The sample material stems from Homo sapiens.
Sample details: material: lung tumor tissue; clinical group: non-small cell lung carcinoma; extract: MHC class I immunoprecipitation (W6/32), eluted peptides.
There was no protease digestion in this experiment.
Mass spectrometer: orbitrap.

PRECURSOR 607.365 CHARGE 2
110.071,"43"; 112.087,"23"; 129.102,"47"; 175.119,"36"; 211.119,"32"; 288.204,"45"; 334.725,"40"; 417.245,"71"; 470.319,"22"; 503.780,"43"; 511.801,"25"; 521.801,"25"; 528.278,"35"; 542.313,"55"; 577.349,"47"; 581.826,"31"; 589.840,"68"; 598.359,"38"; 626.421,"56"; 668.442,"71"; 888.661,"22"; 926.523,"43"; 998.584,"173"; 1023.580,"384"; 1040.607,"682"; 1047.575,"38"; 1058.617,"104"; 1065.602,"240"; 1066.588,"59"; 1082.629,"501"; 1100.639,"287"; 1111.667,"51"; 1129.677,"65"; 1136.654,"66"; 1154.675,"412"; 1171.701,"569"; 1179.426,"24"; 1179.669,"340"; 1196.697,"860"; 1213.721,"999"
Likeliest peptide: ARKRREERL
Reliability: very high, 99%
Molecular formula: C49H92N22O14 | Bond coverage: 4 of 8 | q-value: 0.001 | Measured neutral mass: 1212.715 Da | Residues whose order the peaks leave open: A1-R5
Fragment annotation:
* 1213.72 = precursor
* 1082.63 = b8
* 1065.60 = b8-NH3
* 417.25 = y3
* 668.44 = b5
* 288.20 = y2
* 926.52 = b7
* 334.73 = b5++
* 598.36 = precursor-H2O++
* 528.28 = y4-H2O
* 211.12 = b2-NH3
* 112.09 = imm R-NH3